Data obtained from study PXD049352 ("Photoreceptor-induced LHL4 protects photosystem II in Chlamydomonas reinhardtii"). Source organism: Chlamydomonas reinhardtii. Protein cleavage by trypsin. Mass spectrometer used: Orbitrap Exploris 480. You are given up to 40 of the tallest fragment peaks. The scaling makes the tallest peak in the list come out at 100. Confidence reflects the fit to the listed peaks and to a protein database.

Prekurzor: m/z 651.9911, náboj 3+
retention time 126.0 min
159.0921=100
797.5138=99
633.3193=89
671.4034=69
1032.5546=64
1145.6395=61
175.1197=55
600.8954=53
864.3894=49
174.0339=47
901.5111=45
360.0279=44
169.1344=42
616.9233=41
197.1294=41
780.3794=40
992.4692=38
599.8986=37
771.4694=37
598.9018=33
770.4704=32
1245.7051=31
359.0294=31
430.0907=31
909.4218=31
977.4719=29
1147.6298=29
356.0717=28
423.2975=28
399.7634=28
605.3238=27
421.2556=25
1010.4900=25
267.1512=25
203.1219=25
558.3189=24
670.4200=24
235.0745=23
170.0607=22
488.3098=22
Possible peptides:
#1 WSASM[Oxidation]MVLMMVLHVFR [uncertain, 60%]
#2 WSASMM[Oxidation]VLMMVLHVFR [outside chance, 35%]
Too few site-determining ions to place the modification firmly.
Organism: Chlamydomonas reinhardtii
Identified fragments (first sequence): 175.1197 (y1 +R) | 421.2556 (y3 +VF) | 558.3189 (y4 +H) | 671.4034 (y5 +L) | 770.4704 (y6 +V) | 901.5111 (y7 +M) | 1032.5546 (y8 +M) | 1145.6395 (y9 +L) | 159.0921 (imm W)